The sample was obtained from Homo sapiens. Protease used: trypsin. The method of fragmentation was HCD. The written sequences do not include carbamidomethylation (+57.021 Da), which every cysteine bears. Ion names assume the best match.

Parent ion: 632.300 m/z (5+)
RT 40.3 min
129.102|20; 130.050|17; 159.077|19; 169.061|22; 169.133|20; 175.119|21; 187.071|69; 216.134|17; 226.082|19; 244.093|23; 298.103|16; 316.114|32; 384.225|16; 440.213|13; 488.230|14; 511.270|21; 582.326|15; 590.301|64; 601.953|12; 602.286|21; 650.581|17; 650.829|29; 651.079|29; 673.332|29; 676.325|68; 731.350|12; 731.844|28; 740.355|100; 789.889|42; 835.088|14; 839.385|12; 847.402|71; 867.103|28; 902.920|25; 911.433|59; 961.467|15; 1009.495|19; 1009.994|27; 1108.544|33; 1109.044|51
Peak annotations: y1 (175.119), y9(2+) (590.301), y11(2+) (676.325), y12(2+) (740.355), y13(2+) (789.889), y14(2+) (847.402), y15(2+) (911.433), y17(2+) (1009.495), y17(3+) (673.332), y19(2+) (1108.544), y23(3+) (867.103), b1 (130.050), b2 (187.071), b3 (316.114), b21(3+) (731.350), y12-NH3(2+) (731.844), y15-NH3(2+) (902.920), b2-H2O (169.061), b3-H2O (298.103), a2 (159.077), SK internal (216.134), EN-H2O internal (226.082), EN internal (244.093), PASK internal (384.225), PVQD internal (440.213), PASKPT internal (582.326), y17(2+) isotope (1009.994), y19(2+) isotope (1109.044)
Leading candidate: (+42.01)-SGEENPASKPTPVQDVQGDGRWMSLHHR
Confidence in the match: 90%
Modifications: acetylation on the N-terminus
Molecular formula: C133H205N43O45S
Calculated mass: 3156.4795 Da
Matched intensity: 81%
Bond coverage: 14 of 27
From protein: Platelet-activating factor acetylhydrolase IB subunit alpha1 (PAFAH1B3, Q15102)
Position in protein: 2-29
Organism: Homo sapiens
Measured neutral mass: 3156.464 Da